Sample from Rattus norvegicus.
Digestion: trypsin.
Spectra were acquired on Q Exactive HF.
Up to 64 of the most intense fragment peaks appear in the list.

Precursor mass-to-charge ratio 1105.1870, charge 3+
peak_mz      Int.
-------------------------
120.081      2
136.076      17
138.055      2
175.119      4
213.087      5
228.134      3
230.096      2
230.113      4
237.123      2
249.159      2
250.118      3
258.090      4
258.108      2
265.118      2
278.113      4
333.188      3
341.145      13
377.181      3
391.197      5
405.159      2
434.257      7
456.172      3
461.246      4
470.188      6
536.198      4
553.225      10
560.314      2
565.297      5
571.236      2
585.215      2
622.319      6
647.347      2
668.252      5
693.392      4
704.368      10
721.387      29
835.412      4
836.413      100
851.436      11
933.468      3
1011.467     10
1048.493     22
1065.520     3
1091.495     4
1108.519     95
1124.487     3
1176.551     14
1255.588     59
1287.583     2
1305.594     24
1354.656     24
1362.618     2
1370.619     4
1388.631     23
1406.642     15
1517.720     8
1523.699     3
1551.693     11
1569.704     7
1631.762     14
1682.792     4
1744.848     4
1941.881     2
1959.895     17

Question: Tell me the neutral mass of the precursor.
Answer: Neutral mass: 3312.539 Da; formula: (m/z − 1.00728) × 3.

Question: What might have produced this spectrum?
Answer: [+304.2071]-EMGVDPDQETYINYVFPC[+57.0215]FGSVQSAR - almost certain, 99%

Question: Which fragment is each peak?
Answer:
175.119,y1
333.188,y3
461.246,y4
560.314,y5
647.347,y6
704.368,y7
851.436,y8
1011.467,y9
1108.519,y10
1255.588,y11
1354.656,y12
1517.720,y13
1631.762,y14
1744.848,y15
434.257,b1
565.297,b2
622.319,b3
721.387,b4
836.413,b5
933.468,b6
1048.493,b7
1176.551,b8
1305.594,b9
1406.642,b10
1569.704,b11
1682.792,b12
1959.895,b14
1091.495,y10-NH3
1287.583,b9-H2O
1388.631,b10-H2O
1551.693,b11-H2O
1941.881,b14-H2O
693.392,a4
213.087,internal DP
228.134,internal IN
230.096,internal PC[+57.0215]-CO
230.113,internal QE-CO
237.123,internal TY-CO
250.118,internal NY-CO
258.090,internal PC[+57.0215]
258.108,internal QE
265.118,internal TY
278.113,internal NY
341.145,internal PDQ
377.181,internal NYV
391.197,internal YIN
405.159,internal FPC[+57.0215]
456.172,internal DPDQ
470.188,internal PDQE
571.236,internal PDQET
120.081,immonium F
136.076,immonium Y

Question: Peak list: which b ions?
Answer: b1, b2, b3, b4, b5, b6, b7, b8, b9, b10, b11, b12 and b14.

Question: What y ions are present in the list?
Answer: y1, y3, y4, y5, y6, y7, y8, y9, y10, y11, y12, y13, y14 and y15.

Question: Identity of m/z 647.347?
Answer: m/z 647.347 is assigned as y6, that is, the last 6 residues (SVQSAR), charge 1+.